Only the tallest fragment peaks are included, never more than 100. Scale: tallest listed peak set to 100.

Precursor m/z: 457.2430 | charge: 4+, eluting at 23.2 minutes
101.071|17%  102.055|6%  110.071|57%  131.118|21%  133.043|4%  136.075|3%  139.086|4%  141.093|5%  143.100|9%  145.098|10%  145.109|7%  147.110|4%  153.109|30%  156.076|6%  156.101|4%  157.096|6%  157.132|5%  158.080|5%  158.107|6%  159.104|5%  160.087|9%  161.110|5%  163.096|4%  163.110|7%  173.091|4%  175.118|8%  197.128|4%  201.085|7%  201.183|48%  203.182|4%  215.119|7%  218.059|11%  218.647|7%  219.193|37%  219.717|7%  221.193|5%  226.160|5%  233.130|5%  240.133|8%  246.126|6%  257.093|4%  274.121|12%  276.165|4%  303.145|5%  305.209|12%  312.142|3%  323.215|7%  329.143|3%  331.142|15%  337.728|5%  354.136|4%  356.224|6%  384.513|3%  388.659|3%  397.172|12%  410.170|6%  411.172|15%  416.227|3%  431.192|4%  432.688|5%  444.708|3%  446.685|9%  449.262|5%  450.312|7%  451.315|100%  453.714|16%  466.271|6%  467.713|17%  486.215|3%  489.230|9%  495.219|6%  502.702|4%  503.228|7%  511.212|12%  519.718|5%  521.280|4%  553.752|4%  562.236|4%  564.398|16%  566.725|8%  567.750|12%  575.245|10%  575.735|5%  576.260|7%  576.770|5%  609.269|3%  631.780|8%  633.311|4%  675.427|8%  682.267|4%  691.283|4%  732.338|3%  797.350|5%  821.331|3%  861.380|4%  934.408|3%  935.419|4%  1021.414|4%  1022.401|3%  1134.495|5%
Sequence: LC[+57.0215]GIHTDHAEQIK[+304.2054], 99%
Elemental formula: C71[13C]7H128N23[15N]O24S
Monoisotopic mass: 1824.9459 Da
Mass error: -1.7 ppm
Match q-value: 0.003
What each peak is: 101.071 imm Q; 102.055 imm E; 110.071 imm H; 133.043 imm C(cam); 226.160 y1++; 246.126 a2+; 274.121 b2+; 303.145 a3+; 305.209 intact tag; 312.142 b8+++; 329.143 internal AEQ; 331.142 b3+; 354.136 internal HTD; 451.315 y1+; 467.713 b8++; 503.228 b9++; 564.398 y2+; 567.750 b10++; 631.780 b11++; 675.427 y3-NH3+; 797.350 b7+; 934.408 b8+; 935.419 b8+ M+1; 1134.495 b10+

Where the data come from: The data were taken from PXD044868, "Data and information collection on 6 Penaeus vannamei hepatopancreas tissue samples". Taxonomy: Penaeus vannamei. The sample: material: hepatopancreas; treatment: white spot syndrome virus infection; time: 12 h post infection. The digestion used trypsin. Analysis was carried out on Q Exactive HF.